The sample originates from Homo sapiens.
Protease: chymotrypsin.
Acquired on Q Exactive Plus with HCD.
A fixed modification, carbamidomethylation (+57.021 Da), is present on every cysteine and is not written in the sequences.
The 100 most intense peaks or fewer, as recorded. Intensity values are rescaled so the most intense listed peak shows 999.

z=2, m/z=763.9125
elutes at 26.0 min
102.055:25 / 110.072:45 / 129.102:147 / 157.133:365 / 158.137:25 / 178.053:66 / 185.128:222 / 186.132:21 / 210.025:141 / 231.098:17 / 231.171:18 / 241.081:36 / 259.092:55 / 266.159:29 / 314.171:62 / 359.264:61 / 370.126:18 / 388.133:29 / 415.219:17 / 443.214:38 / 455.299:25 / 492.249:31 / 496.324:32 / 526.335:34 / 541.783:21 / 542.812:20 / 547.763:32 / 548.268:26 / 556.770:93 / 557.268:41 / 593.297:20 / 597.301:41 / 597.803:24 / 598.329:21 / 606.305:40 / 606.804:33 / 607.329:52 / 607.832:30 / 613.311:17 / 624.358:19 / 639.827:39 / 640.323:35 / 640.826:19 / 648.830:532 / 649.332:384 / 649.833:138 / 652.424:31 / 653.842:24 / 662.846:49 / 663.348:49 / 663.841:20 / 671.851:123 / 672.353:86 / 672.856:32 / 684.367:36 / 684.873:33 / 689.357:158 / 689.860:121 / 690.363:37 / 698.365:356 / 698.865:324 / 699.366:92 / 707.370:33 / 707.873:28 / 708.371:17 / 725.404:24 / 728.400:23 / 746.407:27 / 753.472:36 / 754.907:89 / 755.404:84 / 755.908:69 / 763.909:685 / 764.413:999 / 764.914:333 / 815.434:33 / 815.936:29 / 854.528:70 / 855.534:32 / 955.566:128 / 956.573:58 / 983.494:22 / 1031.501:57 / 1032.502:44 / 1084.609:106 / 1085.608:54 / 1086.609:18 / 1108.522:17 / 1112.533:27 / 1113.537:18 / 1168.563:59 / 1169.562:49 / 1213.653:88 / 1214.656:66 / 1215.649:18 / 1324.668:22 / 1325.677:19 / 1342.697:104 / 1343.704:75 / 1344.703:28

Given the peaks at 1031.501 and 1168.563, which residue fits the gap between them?
gap=137.062; residue=histidine (H); residue mass=137.059

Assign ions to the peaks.
231.171: y2, 359.264: y3, 496.324: y4, 652.424: y5, 753.472: y6, 854.528: y7, 955.566: y8, 1084.609: y9, 542.812: y9++, 1213.653: y10, 607.329: y10++, 1342.697: y11, 671.851: y11++, 728.400: y12++, 185.128: b2, 314.171: b3, 443.214: b4, 1031.501: b9, 1168.563: b10, 648.830: b11++, 698.365: b12++, 598.329: y10-H2O++, 662.846: y11-H2O++, 639.827: b11-H2O++, 689.357: b12-H2O++, 157.133: a2, 415.219: a4, 754.907: precursor-H2O++, 763.909: precursor++, 231.098: int(ET), 241.081: int(EE-H2O), 259.092: int(EE), 266.159: int(HK), 370.126: int(EEE-H2O), 388.133: int(EEE), 102.055: E immonium, 110.072: H immonium, 158.137: a2 isotope, 186.132: b2 isotope, 607.832: y10++ isotope, 640.323: b11-H2O++ isotope, 640.826: b11-H2O++ 2nd isotope, 649.332: b11++ isotope, 649.833: b11++ 2nd isotope, 663.348: y11-H2O++ isotope, 672.353: y11++ isotope, 672.856: y11++ 2nd isotope, 689.860: b12-H2O++ isotope, 690.363: b12-H2O++ 2nd isotope, 698.865: b12++ isotope, 699.366: b12++ 2nd isotope, 755.404: precursor-H2O++ isotope, 755.908: precursor-H2O++ 2nd isotope, 764.413: precursor++ isotope, 764.914: precursor++ 2nd isotope, 855.534: y7 isotope, 956.573: y8 isotope, 1032.502: b9 isotope, 1085.608: y9 isotope, 1086.609: y9 2nd isotope, 1169.562: b10 isotope, 1214.656: y10 isotope, 1215.649: y10 2nd isotope, 1343.704: y11 isotope, 1344.703: y11 2nd isotope

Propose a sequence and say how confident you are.
#1 AIEEETTTRHKVL, 99%

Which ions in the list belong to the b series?
b2, b3, b4, b9, b10, b11 and b12.

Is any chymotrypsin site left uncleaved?
None.

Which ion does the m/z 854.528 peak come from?
The identity of the m/z 854.528 peak is y7: the last 7 residues (TTRHKVL), charge 1+.

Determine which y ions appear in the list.
y2, y3, y4, y5, y6, y7, y8, y9, y10, y11 and y12.